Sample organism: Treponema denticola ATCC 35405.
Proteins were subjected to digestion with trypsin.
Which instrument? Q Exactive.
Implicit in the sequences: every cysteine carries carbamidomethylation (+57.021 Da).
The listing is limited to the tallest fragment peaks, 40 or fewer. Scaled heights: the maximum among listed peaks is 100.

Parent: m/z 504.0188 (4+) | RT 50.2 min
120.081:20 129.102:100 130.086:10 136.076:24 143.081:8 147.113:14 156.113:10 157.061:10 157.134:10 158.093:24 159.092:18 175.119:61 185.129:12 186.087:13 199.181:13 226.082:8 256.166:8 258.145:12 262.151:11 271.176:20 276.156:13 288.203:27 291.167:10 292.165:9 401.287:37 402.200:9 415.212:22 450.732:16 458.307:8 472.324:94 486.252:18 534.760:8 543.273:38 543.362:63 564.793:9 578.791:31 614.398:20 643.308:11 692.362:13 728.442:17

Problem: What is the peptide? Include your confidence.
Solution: KYTEAVHAANAENAAALLR
Probability: 99%

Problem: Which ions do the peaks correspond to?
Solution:
136.076  Imm-Y
143.081  int. AA
157.134  int. AL-CO
158.093  y1-NH3
175.119  y1
185.129  int. AL
186.087  int. AN
256.166  int. AAL
271.176  y2-NH3
288.203  y2
292.165  b2
401.287  y3
415.212  b7^2
450.732  b8^2
472.324  y4
486.252  b9^2
534.760  b10-NH3^2
543.273  b10^2
543.362  y5
578.791  b11^2
614.398  y6
643.308  b12^2
692.362  b6
728.442  y7

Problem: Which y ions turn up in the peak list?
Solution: y1, y2, y3, y4, y5, y6 and y7.

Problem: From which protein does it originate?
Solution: Small ribosomal subunit protein bS20 (rpsT, Q73M02), residues 33 to 51.